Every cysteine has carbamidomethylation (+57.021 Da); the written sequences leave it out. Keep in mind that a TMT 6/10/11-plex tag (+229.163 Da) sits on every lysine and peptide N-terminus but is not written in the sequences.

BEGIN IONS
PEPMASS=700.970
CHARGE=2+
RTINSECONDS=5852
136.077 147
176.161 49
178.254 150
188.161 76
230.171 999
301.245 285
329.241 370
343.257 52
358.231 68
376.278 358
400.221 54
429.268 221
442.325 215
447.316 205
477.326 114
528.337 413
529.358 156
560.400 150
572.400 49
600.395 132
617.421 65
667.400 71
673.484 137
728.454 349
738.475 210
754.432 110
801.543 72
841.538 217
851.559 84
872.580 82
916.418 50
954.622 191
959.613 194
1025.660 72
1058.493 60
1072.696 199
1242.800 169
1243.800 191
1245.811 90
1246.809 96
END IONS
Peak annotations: y1 +K 376.278, y2 +A 447.316, y3 +L 560.400, y4 +L 673.484, y5 +Q 801.543, y6 +A 872.580, y7 +S 959.613, y8 +L 1072.696, b1 +V 329.241, b2 +L 442.325, b3 +S 529.358, b4 +A 600.395, b5 +Q 728.454, b6 +L 841.538, b7 +L 954.622, b8 +A 1025.660, y8-NH3++ 528.337, a1 301.245, a4 572.400, int LSAQ 400.221, intact tag 230.171
Rank 1: VLSAQLLAK (prob. 99%)
Theoretical neutral mass: 1399.9168 Da; Explained intensity: 70%; Backbone bonds with an ion: 8 of 8; Protein match: acetyl-CoA C-acetyltransferase (Dhaf_0602, B8FV22)

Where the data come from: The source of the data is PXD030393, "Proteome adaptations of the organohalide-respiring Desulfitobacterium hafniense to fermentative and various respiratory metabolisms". Taxon: Desulfitobacterium hafniense DCB-2. Conditions of this sample: strain: DCB-2; material: cells; extract: OFF-Gel peptide fraction; fraction: 12. Peptides were generated by digestion with trypsin. Acquisition details: instrument Orbitrap Fusion Lumos, fragmentation HCD.